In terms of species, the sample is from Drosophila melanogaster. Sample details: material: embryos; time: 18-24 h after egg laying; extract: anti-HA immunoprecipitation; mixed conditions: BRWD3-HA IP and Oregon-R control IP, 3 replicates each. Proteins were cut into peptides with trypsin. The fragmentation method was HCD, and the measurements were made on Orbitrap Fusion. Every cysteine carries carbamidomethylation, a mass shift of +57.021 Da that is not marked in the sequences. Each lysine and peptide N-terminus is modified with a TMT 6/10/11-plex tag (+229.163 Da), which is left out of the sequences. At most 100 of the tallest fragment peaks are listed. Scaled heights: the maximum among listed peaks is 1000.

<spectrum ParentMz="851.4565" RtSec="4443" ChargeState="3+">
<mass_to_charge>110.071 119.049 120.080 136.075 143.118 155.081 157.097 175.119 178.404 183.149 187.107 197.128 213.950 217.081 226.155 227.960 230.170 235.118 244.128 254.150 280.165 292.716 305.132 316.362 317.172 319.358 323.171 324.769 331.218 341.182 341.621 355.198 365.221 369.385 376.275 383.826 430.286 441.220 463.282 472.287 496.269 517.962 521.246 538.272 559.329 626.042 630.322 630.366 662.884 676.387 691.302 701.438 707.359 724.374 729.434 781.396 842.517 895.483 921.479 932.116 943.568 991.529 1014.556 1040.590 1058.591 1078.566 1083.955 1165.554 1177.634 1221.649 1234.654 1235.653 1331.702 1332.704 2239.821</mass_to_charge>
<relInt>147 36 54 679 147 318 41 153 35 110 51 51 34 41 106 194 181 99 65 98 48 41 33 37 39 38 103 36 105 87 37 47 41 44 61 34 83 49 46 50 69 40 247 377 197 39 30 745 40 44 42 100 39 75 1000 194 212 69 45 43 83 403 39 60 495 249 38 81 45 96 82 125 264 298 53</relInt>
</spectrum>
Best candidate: TVEAVITDYPGVSPLGSVPHER 99%
Modifications: only the fixed ones | Formula: C111[13C]4H183N28[15N]O36 | Error: -0.3 ppm | Explained intensity: 79% | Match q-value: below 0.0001 | Protein match: Short stop, isoform H (shot, A1Z9J3) | Observed mass: 2551.348 Da | Residues whose order the peaks leave open: P14-L15, S17-V18, H20-E21
Peaks accounted for:
* 110.07 = imm H
* 136.08 = imm Y
* 155.08 = int(PG)
* 157.10 = int(GV)
* 175.12 = y1
* 187.11 = int(VS)
* 197.13 = int(VP)
* 217.08 = int(TD)
* 230.17 = intact tag
* 235.12 = int(PH)
* 244.13 = int(GVS)
* 254.15 = int(PGV)
* 331.22 = b1
* 341.18 = int(PGVS)
* 355.20 = int(SPLG)
* 430.29 = b2
* 441.22 = y3
* 496.27 = y9++
* 521.25 = y4-NH3
* 538.27 = y4
* 559.33 = b3
* 630.37 = b4
* 701.44 = a5
* 724.37 = y6
* 729.43 = b5
* 781.40 = y7
* 842.52 = b6
* 943.57 = b7
* 991.53 = y9
* 1040.59 = b8-H2O
* 1058.59 = b8
* 1078.57 = y10
* 1177.63 = y11
* 1221.65 = b9
* 1234.65 = y12
* 1235.65 = y12 isotope
* 1331.70 = y13
* 1332.70 = y13 isotope